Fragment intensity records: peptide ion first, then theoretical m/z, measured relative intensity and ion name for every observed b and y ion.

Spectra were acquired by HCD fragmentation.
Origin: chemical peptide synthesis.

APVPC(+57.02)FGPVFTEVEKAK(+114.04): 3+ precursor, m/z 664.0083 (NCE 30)
<pre>
#1 169.097 (rel. 31.0) = b2
#2 261.156 (rel. 21.0) = y1
#3 268.166 (rel. 18.0) = b3
#4 332.193 (rel. 26.0) = y2
#5 344.703 (rel. 6.0) = y5^2+
#6 459.748 (rel. 6.0) = y7^2+
#7 460.288 (rel. 27.0) = y3
#8 525.249 (rel. 8.0) = b5
#9 533.282 (rel. 3.0) = y8^2+
#10 589.330 (rel. 60.0) = y4
#11 672.317 (rel. 10.0) = b6
#12 688.399 (rel. 76.0) = y5
#13 729.339 (rel. 78.0) = b7
#14 817.441 (rel. 52.0) = y6
#15 826.392 (rel. 4.0) = b8
#16 861.930 (rel. 22.0) = y14^2+
#17 918.489 (rel. 48.0) = y7
#18 925.460 (rel. 100.0) = b9
#19 1065.557 (rel. 18.0) = y8
#20 1072.528 (rel. 24.0) = b10
#21 1173.576 (rel. 3.0) = b11
#22 1302.619 (rel. 6.0) = b12
</pre>

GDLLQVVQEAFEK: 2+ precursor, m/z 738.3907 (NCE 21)
<pre>
#1 147.113 (rel. 13.0) = y1
#2 276.155 (rel. 15.6) = y2
#3 286.140 (rel. 79.2) = b3
#4 399.224 (rel. 61.0) = b4
#5 423.224 (rel. 37.7) = y3
#6 494.261 (rel. 18.2) = y4
#7 527.282 (rel. 37.7) = b5
#8 539.282 (rel. 16.9) = y9^2+
#9 595.824 (rel. 28.6) = y10^2+
#10 623.304 (rel. 27.3) = y5
#11 626.351 (rel. 61.0) = b6
#12 652.366 (rel. 13.0) = y11^2+
#13 725.419 (rel. 29.9) = b7
#14 751.362 (rel. 53.2) = y6
#15 850.430 (rel. 100.0) = y7
#16 853.478 (rel. 10.4) = b8
#17 949.499 (rel. 81.8) = y8
#18 982.520 (rel. 10.4) = b9
#19 1053.557 (rel. 16.9) = b10
#20 1077.557 (rel. 88.3) = y9
#21 1190.642 (rel. 11.7) = y10
#22 1200.626 (rel. 6.5) = b11
#23 1329.668 (rel. 5.2) = b12
</pre>

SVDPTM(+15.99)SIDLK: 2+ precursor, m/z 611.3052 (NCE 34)
<pre>
#1 147.113 (rel. 41.0) = y1
#2 187.108 (rel. 100.0) = b2
#3 260.197 (rel. 85.0) = y2
#4 302.135 (rel. 40.0) = b3
#5 375.224 (rel. 26.0) = y3
#6 399.187 (rel. 5.0) = b4
#7 412.215 (rel. 5.0) = y7^2+
#8 460.742 (rel. 67.0) = y8^2+
#9 488.308 (rel. 11.0) = y4
#10 500.235 (rel. 5.0) = b5
#11 518.255 (rel. 18.0) = y9^2+
#12 575.340 (rel. 39.0) = y5
#13 722.375 (rel. 28.0) = y6
#14 823.423 (rel. 33.0) = y7
#15 920.476 (rel. 76.0) = y8
#16 1035.503 (rel. 44.0) = y9
</pre>

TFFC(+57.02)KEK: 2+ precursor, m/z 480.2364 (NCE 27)
<pre>
#1 147.113 (rel. 5.0) = y1
#2 249.123 (rel. 25.0) = b2
#3 276.155 (rel. 2.0) = y2
#4 356.178 (rel. 10.0) = y5^2+
#5 396.192 (rel. 2.0) = b3
#6 404.250 (rel. 5.0) = y3
#7 429.713 (rel. 21.0) = y6^2+
#8 564.281 (rel. 18.0) = y4
#9 711.349 (rel. 100.0) = y5
#10 813.360 (rel. 4.0) = b6
#11 858.418 (rel. 7.0) = y6
</pre>

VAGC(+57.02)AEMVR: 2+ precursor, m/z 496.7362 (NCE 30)
<pre>
#1 171.113 (rel. 27.0) = b2
#2 175.119 (rel. 9.0) = y1
#3 228.134 (rel. 5.0) = b3
#4 274.187 (rel. 3.0) = y2
#5 383.173 (rel. 9.0) = y6^2+
#6 405.228 (rel. 8.0) = y3
#7 411.683 (rel. 3.0) = y7^2+
#8 447.202 (rel. 3.0) = y8^2+
#9 534.270 (rel. 16.0) = y4
#10 605.308 (rel. 39.0) = y5
#11 765.338 (rel. 14.0) = y6
#12 822.360 (rel. 100.0) = y7
#13 893.397 (rel. 49.0) = y8
</pre>

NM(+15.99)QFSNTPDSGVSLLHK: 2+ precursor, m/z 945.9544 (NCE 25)
<pre>
#1 262.086 (rel. 28.8) = b2
#2 284.172 (rel. 20.3) = y2
#3 390.144 (rel. 28.8) = b3
#4 397.256 (rel. 5.1) = y3
#5 510.340 (rel. 13.6) = y4
#6 537.213 (rel. 33.9) = b4
#7 597.372 (rel. 18.6) = y5
#8 624.245 (rel. 6.8) = b5
#9 738.288 (rel. 8.5) = b6
#10 815.415 (rel. 28.8) = y15^2+
#11 839.335 (rel. 33.9) = b7
#12 840.494 (rel. 25.4) = y8
#13 872.902 (rel. 15.3) = b16^2+
#14 888.933 (rel. 18.6) = y16^2+
#15 955.521 (rel. 5.1) = y9
#16 1051.415 (rel. 5.1) = b9
#17 1052.573 (rel. 100.0) = y10
#18 1153.621 (rel. 32.2) = y11
#19 1267.664 (rel. 25.4) = y12
#20 1354.696 (rel. 50.8) = y13
#21 1501.765 (rel. 18.6) = y14
</pre>

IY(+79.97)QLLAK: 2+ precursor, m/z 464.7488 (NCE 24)
<pre>
#1 147.113 (rel. 34.0) = y1
#2 218.150 (rel. 45.0) = y2
#3 331.234 (rel. 21.0) = y3
#4 357.121 (rel. 40.0) = b2
#5 444.318 (rel. 16.0) = y4
#6 485.180 (rel. 46.0) = b3
#7 572.377 (rel. 43.0) = y5
#8 598.264 (rel. 45.0) = b4
#9 711.348 (rel. 16.0) = b5
#10 782.385 (rel. 6.0) = b6
#11 815.406 (rel. 100.0) = y6
</pre>

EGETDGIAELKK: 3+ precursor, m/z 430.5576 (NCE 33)
<pre>
#1 147.113 (rel. 20.0) = y1
#2 187.071 (rel. 15.0) = b2
#3 194.650 (rel. 3.0) = y3^2+
#4 275.208 (rel. 27.0) = y2
#5 294.689 (rel. 18.0) = y5^2+
#6 351.231 (rel. 5.0) = y6^2+
#7 379.742 (rel. 21.0) = y7^2+
#8 388.292 (rel. 31.0) = y3
#9 437.256 (rel. 17.0) = y8^2+
#10 487.779 (rel. 12.0) = y9^2+
#11 517.334 (rel. 25.0) = y4
#12 580.812 (rel. 1.0) = y11^2+
#13 588.372 (rel. 100.0) = y5
#14 589.210 (rel. 3.0) = b6
#15 701.456 (rel. 6.0) = y6
#16 758.477 (rel. 20.0) = y7
#17 873.504 (rel. 7.0) = y8
#18 974.552 (rel. 2.0) = y9
</pre>

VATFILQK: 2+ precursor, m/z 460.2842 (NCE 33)
<pre>
#1 147.113 (rel. 100.0) = y1
#2 171.113 (rel. 69.0) = b2
#3 272.160 (rel. 10.0) = b3
#4 275.171 (rel. 42.0) = y2
#5 388.255 (rel. 60.0) = y3
#6 501.340 (rel. 45.0) = y4
#7 648.408 (rel. 39.0) = y5
#8 749.456 (rel. 77.0) = y6
#9 820.493 (rel. 44.0) = y7
</pre>